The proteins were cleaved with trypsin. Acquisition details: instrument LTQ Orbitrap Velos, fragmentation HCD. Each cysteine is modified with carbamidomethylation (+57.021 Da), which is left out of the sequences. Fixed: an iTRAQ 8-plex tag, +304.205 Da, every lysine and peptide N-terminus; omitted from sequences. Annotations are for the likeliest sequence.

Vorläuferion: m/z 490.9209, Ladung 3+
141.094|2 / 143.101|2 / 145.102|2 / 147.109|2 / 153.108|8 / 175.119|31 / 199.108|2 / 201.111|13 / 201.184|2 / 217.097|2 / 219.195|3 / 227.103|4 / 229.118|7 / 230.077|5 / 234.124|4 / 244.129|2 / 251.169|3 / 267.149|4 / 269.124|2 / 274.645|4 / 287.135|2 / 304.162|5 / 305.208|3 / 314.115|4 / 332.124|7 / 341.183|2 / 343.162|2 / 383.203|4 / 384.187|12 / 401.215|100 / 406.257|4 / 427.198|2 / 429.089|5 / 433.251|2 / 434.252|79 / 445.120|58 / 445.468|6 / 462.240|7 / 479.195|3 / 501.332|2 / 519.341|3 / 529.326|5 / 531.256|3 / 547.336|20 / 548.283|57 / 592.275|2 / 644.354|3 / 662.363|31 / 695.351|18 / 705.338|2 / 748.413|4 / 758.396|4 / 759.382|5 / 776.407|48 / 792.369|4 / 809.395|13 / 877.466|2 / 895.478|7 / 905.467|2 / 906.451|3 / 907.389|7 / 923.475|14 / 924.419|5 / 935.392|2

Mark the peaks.
175.119  y1+
199.108  internal PE-CO
201.111  y3++
227.103  internal PE
229.118  internal ID
230.077  internal DN
274.645  y4++
287.135  y2-NH3+
304.162  y2+
305.208  cleaved tag
343.162  internal IDN
383.203  y3-H2O+
384.187  y3-NH3+
401.215  y3+
406.257  a1+
434.252  b1+
519.341  a2+
529.326  b2-H2O+
531.256  y4-NH3+
547.336  b2+
548.283  y4+
644.354  b3-H2O+
662.363  b3+
695.351  y5+
748.413  a4+
758.396  b4-H2O+
759.382  b4-NH3+
776.407  b4+
792.369  y6-NH3+
809.395  y6+
895.478  a5+
905.467  b5-H2O+
906.451  b5-NH3+
907.389  y7-NH3+
923.475  b5+
924.419  y7+

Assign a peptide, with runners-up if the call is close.
EIDNFFPER [secure]